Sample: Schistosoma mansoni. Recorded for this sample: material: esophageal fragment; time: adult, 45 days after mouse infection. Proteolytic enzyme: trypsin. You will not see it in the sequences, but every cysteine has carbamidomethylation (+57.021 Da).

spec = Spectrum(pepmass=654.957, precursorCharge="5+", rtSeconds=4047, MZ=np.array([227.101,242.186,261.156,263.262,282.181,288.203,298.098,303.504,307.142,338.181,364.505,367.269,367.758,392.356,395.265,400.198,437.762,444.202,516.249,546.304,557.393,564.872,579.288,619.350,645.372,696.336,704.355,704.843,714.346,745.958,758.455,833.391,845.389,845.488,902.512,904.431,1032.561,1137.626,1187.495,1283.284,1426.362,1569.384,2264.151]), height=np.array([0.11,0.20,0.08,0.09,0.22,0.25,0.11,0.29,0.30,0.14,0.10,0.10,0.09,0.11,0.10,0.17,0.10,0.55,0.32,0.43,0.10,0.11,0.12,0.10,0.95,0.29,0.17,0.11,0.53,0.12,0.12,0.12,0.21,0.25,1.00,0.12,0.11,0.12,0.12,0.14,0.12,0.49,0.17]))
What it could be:
1) GSGIVTRRPLVLQLINSRNEYAEFLHCK (60%)
Measured neutral mass: 3269.749 Da
Marked peaks:
| m/z | ion |
|---|---|
| 307.142 | y2 |
| 444.202 | y3 |
| 704.355 | y5 |
| 745.958 | b14^2+ |
| 833.391 | y6 |
| 904.431 | y7 |